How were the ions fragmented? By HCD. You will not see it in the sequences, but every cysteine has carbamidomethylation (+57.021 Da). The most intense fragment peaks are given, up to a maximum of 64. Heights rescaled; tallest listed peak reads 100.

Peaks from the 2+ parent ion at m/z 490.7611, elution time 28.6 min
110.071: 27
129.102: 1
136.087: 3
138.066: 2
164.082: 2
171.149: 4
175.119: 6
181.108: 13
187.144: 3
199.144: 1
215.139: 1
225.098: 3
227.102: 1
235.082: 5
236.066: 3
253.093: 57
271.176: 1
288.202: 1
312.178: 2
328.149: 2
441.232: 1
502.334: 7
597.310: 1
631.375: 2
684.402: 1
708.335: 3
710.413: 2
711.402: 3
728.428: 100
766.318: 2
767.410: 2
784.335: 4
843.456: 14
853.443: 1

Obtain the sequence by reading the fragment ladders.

For precursor m/z 490.7611 and charge 2+: neutral mass 979.508 Da.

y ions, from the C-terminus, starting at water plus a proton (19.018):
y1 175.119: +156.101 = R
y2 288.202: +113.083 = L/I
y4 502.334: +214.132 = possibly L/I + T (order not shown)
y5 631.375: +129.041 = E
y6 728.428: +97.053 = P
y7 843.456: +115.028 = D
Whole peptide (MH+) minus the last y ion: 137.06 = H

That gives HDPE(214.132 Da)LR; these steps do not settle the rest. Any L could be I.

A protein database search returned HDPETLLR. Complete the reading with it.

214.132 = TL (calculated 214.132)
Peptide mass: 979.509 Da (calculated).

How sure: 0.99
Matched peaks: 728.428 = y6; 253.093 = b2; 110.071 = H immonium; 843.456 = y7; 502.334 = y4; 175.119 = y1; 235.082 = b2-H2O; 187.144 = int(TL-CO); 225.098 = a2; 711.402 = y6-NH3; 631.375 = y5; 710.413 = y6-H2O; 328.149 = int(PET); 215.139 = int(TL); 227.102 = int(PE); 441.232 = int(PETL); 288.202 = y2; 271.176 = y2-NH3